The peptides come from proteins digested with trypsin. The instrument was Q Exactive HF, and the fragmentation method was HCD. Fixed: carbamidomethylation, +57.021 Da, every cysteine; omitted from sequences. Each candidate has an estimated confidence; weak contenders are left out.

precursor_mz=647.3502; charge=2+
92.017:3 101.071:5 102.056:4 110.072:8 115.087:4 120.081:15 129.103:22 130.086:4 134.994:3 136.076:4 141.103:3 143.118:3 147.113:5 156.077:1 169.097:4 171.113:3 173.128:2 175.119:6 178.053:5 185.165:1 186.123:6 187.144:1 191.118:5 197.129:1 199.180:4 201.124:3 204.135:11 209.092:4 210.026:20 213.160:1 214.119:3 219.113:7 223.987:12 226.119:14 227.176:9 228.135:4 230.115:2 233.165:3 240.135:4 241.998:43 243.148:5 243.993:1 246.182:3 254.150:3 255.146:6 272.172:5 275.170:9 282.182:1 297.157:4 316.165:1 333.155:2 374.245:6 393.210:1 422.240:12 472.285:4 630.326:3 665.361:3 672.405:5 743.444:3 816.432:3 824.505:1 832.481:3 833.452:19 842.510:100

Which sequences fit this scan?
FANKPAFSNLGK [99%]

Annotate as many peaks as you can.
120.081 = imm F | 129.103 = y_1-H2O+ | 130.086 = y_1-NH3+ | 147.113 = y_1+ | 186.123 = y_2-H2O+ | 191.118 = a_2+ | 204.135 = y_2+ | 219.113 = b_2+ | 333.155 = b_3+ | 665.361 = y_6+ | 816.432 = y_8-NH3+ | 833.452 = y_8+

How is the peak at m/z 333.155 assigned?
The peak at m/z 333.155 is assigned to b_3+, which represents the first 3 residues (FAN), charge 1+.

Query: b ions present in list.
b2 and b3.

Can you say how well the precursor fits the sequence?
Referenced to the computed m/z of 647.3511, the error is -1.4 ppm.

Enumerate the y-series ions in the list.
y1, y2, y6 and y8.